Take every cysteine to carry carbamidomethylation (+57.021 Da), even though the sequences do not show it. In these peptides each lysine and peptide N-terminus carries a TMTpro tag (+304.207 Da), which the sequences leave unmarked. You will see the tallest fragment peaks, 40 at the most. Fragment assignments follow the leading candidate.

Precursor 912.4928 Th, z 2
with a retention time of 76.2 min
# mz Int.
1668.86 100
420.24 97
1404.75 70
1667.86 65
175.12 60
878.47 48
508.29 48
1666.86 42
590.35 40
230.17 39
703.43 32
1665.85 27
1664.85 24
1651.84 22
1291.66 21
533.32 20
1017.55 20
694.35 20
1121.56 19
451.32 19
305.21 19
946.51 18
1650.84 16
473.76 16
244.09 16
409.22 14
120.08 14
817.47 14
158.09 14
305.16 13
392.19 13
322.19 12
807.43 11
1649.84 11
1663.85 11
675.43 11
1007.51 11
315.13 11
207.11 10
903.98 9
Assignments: 175.12 [y1], 322.19 [y2], 409.22 [y3], 508.29 [y4], 694.35 [y6], 807.43 [y7], 878.47 [y8], 1007.51 [y9], 1121.56 [y10], 1291.66 [y12], 1404.75 [y13], 420.24 [b1], 533.32 [b2], 590.35 [b3], 703.43 [b4], 817.47 [b5], 946.51 [b6], 1017.55 [b7], 158.09 [y1-NH3], 305.16 [y2-NH3], 392.19 [y3-NH3], 675.43 [a4], 903.98 [prec-NH3 2+], 244.09 [int. NE], 315.13 [int. NEA], 120.08 [Imm-F], 305.21 [whole tag]
Sequences that fit:
* DLGINEALGEVSFR (almost certain, 99%)
Elemental formula: C74[13C]7H131N19[15N]2O26
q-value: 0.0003
Source protein: Fe-S cluster assembly factor HCF101, chloroplastic (HCF101, Q6STH5)
Position in protein: 107-120
Measured neutral mass: 1822.971 Da
Order not fixed by the main ion series: G9-E10

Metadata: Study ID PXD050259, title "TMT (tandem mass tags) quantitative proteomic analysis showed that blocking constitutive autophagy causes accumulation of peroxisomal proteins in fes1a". Species of origin: Arabidopsis thaliana. Experimental condition: material: seedlings; medium: MS solid medium. The protease used was trypsin. Measured on Q Exactive HF (HCD).